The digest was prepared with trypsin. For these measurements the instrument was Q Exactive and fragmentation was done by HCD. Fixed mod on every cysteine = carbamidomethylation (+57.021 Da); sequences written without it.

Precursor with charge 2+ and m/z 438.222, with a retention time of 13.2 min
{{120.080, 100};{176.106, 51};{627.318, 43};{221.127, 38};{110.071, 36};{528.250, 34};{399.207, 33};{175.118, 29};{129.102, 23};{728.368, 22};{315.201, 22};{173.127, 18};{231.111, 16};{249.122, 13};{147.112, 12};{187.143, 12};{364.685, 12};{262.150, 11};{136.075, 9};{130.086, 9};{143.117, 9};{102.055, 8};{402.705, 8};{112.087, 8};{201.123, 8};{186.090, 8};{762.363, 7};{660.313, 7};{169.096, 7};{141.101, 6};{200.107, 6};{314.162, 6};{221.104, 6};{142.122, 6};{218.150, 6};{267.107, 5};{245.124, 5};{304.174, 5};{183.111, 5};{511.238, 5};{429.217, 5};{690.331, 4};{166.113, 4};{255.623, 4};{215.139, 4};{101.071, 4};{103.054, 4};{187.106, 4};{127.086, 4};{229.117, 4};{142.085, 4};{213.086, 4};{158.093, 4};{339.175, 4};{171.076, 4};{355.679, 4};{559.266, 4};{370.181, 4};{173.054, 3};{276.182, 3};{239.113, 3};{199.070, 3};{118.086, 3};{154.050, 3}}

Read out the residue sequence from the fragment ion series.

Precursor at m/z 438.222 and 2+, hence neutral mass 874.429 Da.

y series, read from the C-terminus, starting from water plus a proton (19.018):
y1 175.118: +156.100 = R
y2 262.150: +87.032 = S
y3 399.207: +137.057 = H
y4 528.250: +129.043 = E
y5 627.318: +99.068 = V
y6 728.368: +101.050 = T
The gap from the last y ion to the whole peptide (MH+) is 147.07, which corresponds to F

For the matched peptide, FTVEHSR, the calculated mass is 874.430 Da.

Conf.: 0.99
What each peak is: [(102.055, "Imm-E"), (110.071, "Imm-H"), (112.087, "Imm-R-NH3"), (120.080, "Imm-F"), (158.093, "y1-NH3"), (173.127, "TV-CO internal"), (175.118, "y1"), (183.111, "TV-H2O internal"), (201.123, "TV internal"), (221.127, "a2"), (229.117, "VE internal"), (231.111, "b2-H2O"), (239.113, "EH-CO internal"), (245.124, "y2-NH3"), (249.122, "b2"), (255.623, "y4-H2O^2"), (262.150, "y2"), (267.107, "EH internal"), (314.162, "y5^2"), (355.679, "y6-H2O^2"), (364.685, "y6^2"), (399.207, "y3"), (429.217, "precursor-H2O^2"), (528.250, "y4"), (627.318, "y5"), (728.368, "y6")]